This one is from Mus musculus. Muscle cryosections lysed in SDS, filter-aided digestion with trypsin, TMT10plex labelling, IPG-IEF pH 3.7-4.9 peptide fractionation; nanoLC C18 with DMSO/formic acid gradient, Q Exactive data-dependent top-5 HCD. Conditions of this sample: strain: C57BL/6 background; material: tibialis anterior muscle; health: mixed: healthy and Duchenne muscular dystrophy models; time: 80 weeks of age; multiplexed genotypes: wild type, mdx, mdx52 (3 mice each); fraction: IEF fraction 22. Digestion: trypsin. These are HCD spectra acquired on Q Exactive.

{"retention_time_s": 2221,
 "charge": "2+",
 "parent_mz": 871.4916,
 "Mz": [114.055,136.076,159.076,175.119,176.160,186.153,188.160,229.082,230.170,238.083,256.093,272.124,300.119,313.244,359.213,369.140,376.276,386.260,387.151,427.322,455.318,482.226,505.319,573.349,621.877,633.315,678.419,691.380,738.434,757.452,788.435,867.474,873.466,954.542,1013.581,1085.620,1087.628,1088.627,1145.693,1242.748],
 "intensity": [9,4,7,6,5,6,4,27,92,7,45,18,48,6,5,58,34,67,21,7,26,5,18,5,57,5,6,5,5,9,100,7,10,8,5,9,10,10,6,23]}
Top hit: [Acetyl]-ADASIPK[TMT6plex]PGEEK[TMT6plex]
Assignment confidence: 99%
Next best: n/a
Molecular formula: C71[13C]8H130N16[15N]2O25 | Theoretical neutral mass: 1740.9664 Da | Error: +1.3 ppm | Explained intensity: 75% | Cleavages seen: 10 of 11 | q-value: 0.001 | Species: Mus musculus | Observed mass: 1740.969 Da | Order not shown by the fragments: G9-E10
Fragment ions:
114.06	b1
159.08	internal AS
229.08	b2
230.17	whole tag
272.12	a3
300.12	b3
369.14	b4-H2O
376.28	y1
387.15	b4
427.32	internal PK[TMT6plex]-CO
455.32	internal PK[TMT6plex]
482.23	b5-H2O
505.32	y2
573.35	y6^2
621.88	y7^2
678.42	y8^2
691.38	y4
738.43	internal PK[TMT6plex]PGE
757.45	y10^2
788.44	y5
867.47	internal PK[TMT6plex]PGEE
954.54	b7
1145.69	y6
1242.75	y7